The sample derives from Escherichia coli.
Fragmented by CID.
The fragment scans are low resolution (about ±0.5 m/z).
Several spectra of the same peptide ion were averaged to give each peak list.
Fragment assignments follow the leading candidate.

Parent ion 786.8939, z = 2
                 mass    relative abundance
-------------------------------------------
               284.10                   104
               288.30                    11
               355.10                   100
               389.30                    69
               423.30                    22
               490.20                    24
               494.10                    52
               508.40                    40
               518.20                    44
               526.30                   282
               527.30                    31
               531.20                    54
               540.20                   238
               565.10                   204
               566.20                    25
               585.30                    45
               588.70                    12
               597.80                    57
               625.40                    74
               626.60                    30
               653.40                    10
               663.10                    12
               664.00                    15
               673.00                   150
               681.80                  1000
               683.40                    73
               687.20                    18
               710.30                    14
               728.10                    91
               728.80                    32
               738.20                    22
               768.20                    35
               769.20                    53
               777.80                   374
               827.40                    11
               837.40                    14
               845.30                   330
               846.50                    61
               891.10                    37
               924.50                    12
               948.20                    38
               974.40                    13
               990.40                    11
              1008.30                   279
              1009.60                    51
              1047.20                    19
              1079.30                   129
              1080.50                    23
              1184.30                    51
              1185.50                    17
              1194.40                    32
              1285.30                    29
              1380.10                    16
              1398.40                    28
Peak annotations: 681.80 y12++ | 777.80 precursor-H2O++ | 845.30 y7 | 526.30 y4 | 1008.30 y8 | 540.20 y9++ | 565.10 b6 | 673.00 y12-H2O++ | 1079.30 y9 | 728.10 b7 | 625.40 y5 | 389.30 y3 | 597.80 y10++ | 531.20 y9-H2O++ | 494.10 b5 | 1184.30 b11 | 948.20 b9 | 891.10 b8 | 1194.40 y10 | 527.30 y4 13C | 626.60 y5 13C | 1285.30 b12 | 1398.40 b13 | 566.20 b6 13C | 1080.50 y9 13C | 423.30 y7++ | 1185.50 b11 13C | 990.40 y8-H2O
Top hit: E[-18.0106]VPADAYYGVHTLR
How sure: 99%
Runners-up: none
Modifications: cyclisation to pyroglutamate on E1
Formula: C72H105N19O21
Calculated mass: 1571.7732 Da
Protein match: Aspartate ammonia-lyase (aspA, P0AC38)